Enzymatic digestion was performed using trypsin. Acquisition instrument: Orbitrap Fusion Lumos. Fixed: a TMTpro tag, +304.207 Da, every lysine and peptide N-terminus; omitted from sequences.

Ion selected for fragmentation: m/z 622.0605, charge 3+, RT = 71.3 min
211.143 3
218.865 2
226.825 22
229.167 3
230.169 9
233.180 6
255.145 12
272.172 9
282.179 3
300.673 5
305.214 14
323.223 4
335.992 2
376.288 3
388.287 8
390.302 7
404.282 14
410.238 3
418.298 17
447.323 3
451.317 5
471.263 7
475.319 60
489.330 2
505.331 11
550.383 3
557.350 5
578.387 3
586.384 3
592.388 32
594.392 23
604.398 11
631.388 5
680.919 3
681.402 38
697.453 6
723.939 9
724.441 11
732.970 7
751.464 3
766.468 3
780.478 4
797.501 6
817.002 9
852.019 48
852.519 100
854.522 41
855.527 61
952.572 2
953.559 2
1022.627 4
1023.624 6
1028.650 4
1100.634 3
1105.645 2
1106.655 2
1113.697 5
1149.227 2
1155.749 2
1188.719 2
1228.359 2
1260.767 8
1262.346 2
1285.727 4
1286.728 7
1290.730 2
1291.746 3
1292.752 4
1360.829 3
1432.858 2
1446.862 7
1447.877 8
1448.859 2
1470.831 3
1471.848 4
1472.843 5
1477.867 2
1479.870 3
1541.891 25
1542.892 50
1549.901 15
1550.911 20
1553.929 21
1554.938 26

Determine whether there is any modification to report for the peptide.
No reportable modification.

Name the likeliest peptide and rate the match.
LSVFKPIAQPR, 99%

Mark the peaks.
255.145 (y2-NH3+) | 272.172 (y2+) | 282.179 (internal PIA) | 305.214 (whole tag) | 390.302 (a1+) | 410.238 (internal PIAQ) | 418.298 (b1+) | 471.263 (y4+) | 505.331 (b2+) | 557.350 (y7++) | 586.384 (b3-H2O+) | 592.388 (b5++) | 604.398 (b3+) | 681.402 (y6+) | 697.453 (b7++) | 723.939 (y10++) | 724.441 (y10++ isotope) | 732.970 (b8++) | 751.464 (b4+) | 1113.697 (y7+) | 1260.767 (y8+) | 1446.862 (y10+) | 1447.877 (y10+ isotope)

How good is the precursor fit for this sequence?
The m/z should be 622.0603 in theory, so the error is +0.3 ppm.

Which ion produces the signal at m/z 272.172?
The identity of the m/z 272.172 peak is y2+: the last 2 residues (PR), charge 1+.

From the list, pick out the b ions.
b1, b2, b3, b4, b5, b7 and b8.